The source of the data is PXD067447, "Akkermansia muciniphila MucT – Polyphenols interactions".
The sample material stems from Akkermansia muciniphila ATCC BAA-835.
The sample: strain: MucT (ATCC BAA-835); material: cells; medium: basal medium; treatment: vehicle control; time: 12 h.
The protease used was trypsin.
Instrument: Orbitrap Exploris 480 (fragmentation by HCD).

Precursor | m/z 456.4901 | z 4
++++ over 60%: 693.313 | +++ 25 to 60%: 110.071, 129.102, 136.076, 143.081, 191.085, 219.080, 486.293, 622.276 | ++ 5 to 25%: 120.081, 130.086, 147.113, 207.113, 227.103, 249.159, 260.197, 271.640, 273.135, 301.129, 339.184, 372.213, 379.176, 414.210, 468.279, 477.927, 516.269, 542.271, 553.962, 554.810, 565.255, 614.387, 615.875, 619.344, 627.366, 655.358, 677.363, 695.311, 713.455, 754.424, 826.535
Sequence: YLDGHSHVPMRIEIR [90%]
Elemental formula: C80H127N25O22S | Calculated mass: 1821.9308 Da | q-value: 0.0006 | Protein match: Putative PAS/PAC sensor protein (Amuc_1516, B2ULF0) | Protein positions: 84-98 | Species: Akkermansia muciniphila | Order not fixed by the main ion series: G4-H5, S6-R15
Fragment ions:
  619.344 y10++
  477.927 y12+++
  516.269 y13+++
  553.962 y14+++
  249.159 a2
  110.071 Imm-H
  136.076 Imm-Y
Another precursor seems to contribute: HYLQLVKPELK (3+), giving y1 147.113, y2 260.197, b2 301.129, y4 486.293, b4 542.271, y5 614.387, b5 655.358, y6 713.455, b6 754.424, y7 826.535